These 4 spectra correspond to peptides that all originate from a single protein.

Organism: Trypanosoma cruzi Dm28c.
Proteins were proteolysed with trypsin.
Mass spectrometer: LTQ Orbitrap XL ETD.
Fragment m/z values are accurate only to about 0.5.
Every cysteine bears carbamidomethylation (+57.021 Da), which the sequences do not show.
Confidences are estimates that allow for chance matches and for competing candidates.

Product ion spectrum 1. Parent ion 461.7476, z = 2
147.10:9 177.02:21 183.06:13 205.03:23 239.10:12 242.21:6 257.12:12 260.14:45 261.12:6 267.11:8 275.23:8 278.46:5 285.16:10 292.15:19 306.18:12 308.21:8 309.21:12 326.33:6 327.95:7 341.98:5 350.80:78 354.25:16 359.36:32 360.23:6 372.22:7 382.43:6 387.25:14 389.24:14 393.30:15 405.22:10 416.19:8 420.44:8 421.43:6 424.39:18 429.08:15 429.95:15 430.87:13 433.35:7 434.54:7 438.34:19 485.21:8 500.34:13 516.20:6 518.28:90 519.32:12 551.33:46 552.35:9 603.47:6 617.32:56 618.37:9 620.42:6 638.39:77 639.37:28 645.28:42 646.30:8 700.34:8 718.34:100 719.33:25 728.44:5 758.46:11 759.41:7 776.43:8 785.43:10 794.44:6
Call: GFTVEELK - confident, 99%
Peak labels: 147.10 = y1 +K; 260.14 = y2 +L; 389.24 = y3 +E; 518.28 = y4 +E; 617.32 = y5 +V; 309.21 = y5++; 718.34 = y6 +T; 433.35 = y7++ +F; 205.03 = b2 +GF; 306.18 = b3 +T; 405.22 = b4 +V; 776.43 = b7 +EEL; 242.21 = y2-H2O; 372.22 = y3-NH3; 700.34 = y6-H2O; 387.25 = b4-H2O; 516.20 = b5-H2O; 645.28 = b6-H2O; 177.02 = a2; 519.32 = y4 13C; 618.37 = y5 13C; 646.30 = b6-H2O 13C; 719.33 = y6 13C

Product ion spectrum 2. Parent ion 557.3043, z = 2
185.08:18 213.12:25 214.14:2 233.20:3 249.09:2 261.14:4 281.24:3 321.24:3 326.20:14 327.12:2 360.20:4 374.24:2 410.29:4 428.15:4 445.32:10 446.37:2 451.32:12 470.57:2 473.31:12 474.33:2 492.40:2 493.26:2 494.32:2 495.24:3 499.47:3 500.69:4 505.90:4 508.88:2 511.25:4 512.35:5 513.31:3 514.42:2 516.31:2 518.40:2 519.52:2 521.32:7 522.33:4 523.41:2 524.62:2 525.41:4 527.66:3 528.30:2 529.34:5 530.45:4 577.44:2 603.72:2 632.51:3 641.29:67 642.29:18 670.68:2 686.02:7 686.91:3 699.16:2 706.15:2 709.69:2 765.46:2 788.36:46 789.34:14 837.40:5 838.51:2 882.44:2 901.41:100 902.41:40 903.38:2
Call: LVLFPM[Oxidation]SYK - confident, 98%
Peak labels: 641.29 = y5; 788.36 = y6 +F; 901.41 = y7 +L; 451.32 = y7++; 213.12 = b2 +LV; 326.20 = b3 +L; 473.31 = b4 +F; 185.08 = a2; 445.32 = a4; 474.33 = b4 13C; 642.29 = y5 13C; 789.34 = y6 13C; 902.41 = y7 13C

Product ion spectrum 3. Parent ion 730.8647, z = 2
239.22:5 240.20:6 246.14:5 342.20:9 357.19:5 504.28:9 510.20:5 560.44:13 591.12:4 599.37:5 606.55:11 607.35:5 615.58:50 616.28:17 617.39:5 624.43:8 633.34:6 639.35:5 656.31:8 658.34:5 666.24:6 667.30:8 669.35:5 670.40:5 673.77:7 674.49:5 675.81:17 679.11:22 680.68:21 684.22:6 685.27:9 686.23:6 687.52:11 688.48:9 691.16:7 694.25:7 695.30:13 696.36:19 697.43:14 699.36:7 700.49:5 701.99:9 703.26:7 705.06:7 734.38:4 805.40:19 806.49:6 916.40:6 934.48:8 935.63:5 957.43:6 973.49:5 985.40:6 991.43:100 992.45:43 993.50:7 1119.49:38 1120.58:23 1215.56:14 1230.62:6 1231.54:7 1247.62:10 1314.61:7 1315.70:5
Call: NVQKGEATEEEVK - confident, 99%
Peak labels: 246.14 = y2 +VK; 504.28 = y4 +EE; 633.34 = y5 +E; 734.38 = y6 +T; 805.40 = y7 +A; 934.48 = y8 +E; 991.43 = y9 +G; 1119.49 = y10 +K; 560.44 = y10++; 1247.62 = y11 +Q; 624.43 = y11++; 342.20 = b3 +NVQ; 656.31 = b6 +KGE; 957.43 = b9 +ATE; 1215.56 = b11 +EE; 1314.61 = b12 +V; 357.19 = y3-H2O; 616.28 = y5-NH3; 916.40 = y8-H2O; 973.49 = y9-H2O; 1230.62 = y11-NH3; 615.58 = y11-H2O++; 510.20 = b5-NH3; 639.35 = b6-NH3; 699.36 = a7; 617.39 = y5-NH3 13C; 806.49 = y7 13C; 935.63 = y8 13C; 992.45 = y9 13C; 1120.58 = y10 13C; 1315.70 = b12 13C

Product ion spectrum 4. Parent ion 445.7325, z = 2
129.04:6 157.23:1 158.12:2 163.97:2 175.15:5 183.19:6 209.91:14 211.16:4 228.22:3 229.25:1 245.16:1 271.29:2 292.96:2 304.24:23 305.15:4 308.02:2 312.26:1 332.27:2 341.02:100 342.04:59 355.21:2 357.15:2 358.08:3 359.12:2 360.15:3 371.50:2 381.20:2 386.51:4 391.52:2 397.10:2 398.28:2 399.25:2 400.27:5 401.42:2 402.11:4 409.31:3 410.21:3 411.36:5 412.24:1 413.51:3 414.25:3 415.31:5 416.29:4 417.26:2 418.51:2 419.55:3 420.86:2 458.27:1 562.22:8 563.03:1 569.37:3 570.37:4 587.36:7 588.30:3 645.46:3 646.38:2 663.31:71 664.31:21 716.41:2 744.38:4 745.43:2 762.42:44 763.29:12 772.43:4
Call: KVTEEER - confident, 99%
Peak labels: 175.15 = y1 +R; 304.24 = y2 +E; 562.22 = y4 +EE; 663.31 = y5 +T; 762.42 = y6 +V; 228.22 = b2 +KV; 587.36 = b5 +TEE; 415.31 = y3-H2O; 744.38 = y6-H2O; 569.37 = b5-H2O; 570.37 = b5-NH3; 563.03 = y4 13C; 588.30 = b5 13C; 664.31 = y5 13C; 763.29 = y6 13C

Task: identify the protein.
60S ribosomal protein L13 (TCDM_00273, V5BX72).

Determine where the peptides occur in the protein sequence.
GFTVEELK (79-86), LVLFPMSYK (128-136), NVQKGEATEEEVK (137-149), KVTEEER (176-182).

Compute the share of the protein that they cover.
37 of 218 residues (17%).